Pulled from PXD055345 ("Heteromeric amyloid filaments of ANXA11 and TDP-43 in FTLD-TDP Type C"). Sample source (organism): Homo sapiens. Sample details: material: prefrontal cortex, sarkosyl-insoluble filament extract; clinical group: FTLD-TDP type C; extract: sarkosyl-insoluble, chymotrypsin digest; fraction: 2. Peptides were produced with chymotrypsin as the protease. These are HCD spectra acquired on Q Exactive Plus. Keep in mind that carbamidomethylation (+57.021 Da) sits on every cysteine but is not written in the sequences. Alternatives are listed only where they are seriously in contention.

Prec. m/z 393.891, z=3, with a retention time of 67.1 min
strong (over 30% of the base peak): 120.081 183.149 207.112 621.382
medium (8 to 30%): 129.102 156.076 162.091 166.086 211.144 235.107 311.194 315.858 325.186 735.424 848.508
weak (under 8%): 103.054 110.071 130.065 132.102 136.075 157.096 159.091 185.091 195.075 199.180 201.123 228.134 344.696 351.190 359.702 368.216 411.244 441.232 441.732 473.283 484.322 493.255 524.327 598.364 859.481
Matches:
1. FSPLNPIRVH (confidence 99%)
Mods: none
Molecular formula: C55H86N16O13
Intensity explained: 76%
Bond coverage: 7 of 9
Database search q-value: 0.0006
Species: Homo sapiens
Neutral mass: 1178.651 Da
Fragment matches: {"y1": 156.08, "y3": 411.24, "y4": 524.33, "y5": 621.38, "y5++": 311.19, "y6": 735.42, "y6++": 368.22, "y7": 848.51, "y8++": 473.28, "y8+++": 315.86, "b2": 235.11, "y6-NH3++": 359.70, "a2": 207.11, "internal SP-CO": 157.10, "internal PL-CO": 183.15, "internal SP": 185.09, "internal PL": 211.14, "internal LN": 228.13, "internal PLN": 325.19, "immonium H": 110.07, "immonium F": 120.08}